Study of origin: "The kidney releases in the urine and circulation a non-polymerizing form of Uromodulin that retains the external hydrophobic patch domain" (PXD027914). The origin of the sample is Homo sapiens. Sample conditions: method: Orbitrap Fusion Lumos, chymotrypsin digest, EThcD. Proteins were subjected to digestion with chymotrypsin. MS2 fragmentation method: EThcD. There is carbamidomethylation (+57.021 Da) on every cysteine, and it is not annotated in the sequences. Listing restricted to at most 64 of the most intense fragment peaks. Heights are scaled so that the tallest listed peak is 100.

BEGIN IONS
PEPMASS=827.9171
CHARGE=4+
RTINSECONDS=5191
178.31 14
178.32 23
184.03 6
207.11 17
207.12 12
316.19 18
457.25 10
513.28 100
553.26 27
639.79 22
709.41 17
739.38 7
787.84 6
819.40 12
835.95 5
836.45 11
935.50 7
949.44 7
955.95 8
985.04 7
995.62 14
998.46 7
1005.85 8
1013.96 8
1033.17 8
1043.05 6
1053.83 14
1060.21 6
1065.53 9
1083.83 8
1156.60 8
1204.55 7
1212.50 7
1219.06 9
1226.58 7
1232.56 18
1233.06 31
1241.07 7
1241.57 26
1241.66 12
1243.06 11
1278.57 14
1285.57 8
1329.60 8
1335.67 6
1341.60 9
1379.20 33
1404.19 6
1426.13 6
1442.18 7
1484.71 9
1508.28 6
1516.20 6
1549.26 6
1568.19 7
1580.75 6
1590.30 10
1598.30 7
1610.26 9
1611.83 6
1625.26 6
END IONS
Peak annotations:
mz,ion
835.95,z15++
935.50,z17++ +QA
985.04,z18++ +V
1156.60,z21++ +EVD
1379.20,z25++
553.26,c4
998.46,c8
1226.58,c10 +EV
1341.60,c11 +D
955.95,c16++
1335.67,c24++
1404.19,c25++ +H
1065.53,c28+++ +CKV
1580.75,b28-NH3++
836.45,z15++ isotope
Possible peptides:
1) DYEKNPAYEVDVQARDLGPNPIPAHCKVL [fairly confident]
Molecular formula: C146H226N40O46S; Monoisotopic mass: 3307.6296 Da; Share of listed intensity explained: 21%; Backbone bonds with an ion: 10 of 28; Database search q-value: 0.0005; Taxon: Homo sapiens; Order taken from the database: D1-K4, N5-Y8, E9-V10, Q13-A14, R15-D16, L17-A24, C26-V28